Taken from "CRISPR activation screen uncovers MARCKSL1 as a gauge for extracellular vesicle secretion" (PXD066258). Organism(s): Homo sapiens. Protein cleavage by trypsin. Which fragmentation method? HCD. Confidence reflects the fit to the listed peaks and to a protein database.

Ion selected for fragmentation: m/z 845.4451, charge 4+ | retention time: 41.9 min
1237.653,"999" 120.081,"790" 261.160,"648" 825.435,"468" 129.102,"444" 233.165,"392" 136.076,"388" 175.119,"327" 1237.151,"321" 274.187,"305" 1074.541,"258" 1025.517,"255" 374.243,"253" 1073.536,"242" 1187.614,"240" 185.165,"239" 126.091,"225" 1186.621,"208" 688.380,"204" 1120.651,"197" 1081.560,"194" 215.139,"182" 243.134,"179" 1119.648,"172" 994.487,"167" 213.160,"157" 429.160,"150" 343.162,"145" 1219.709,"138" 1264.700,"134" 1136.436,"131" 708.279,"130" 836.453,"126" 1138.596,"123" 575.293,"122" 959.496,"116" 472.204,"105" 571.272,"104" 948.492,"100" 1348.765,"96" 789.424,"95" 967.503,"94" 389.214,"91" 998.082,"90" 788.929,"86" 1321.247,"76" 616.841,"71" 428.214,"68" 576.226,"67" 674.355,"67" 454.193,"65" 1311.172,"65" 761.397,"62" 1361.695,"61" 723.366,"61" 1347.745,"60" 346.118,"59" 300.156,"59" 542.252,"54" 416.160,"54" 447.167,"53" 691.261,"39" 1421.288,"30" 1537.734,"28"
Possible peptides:
- FLLVGQTM(+15.99)PTLLDEDLTKDGIEALSSRPFR (confidence 0.90)
Intensity explained: 29%
Fragment annotation: 175.119 y1, 616.841 y11 2+, 674.355 y12 2+, 788.929 y14 2+, 967.503 y17 2+, 1081.560 y19 2+, 1237.151 y22 2+, 261.160 b2, 374.243 b3, 233.165 a2, 300.156 internal GIE, 120.081 F immonium, 789.424 y14 2+ iso1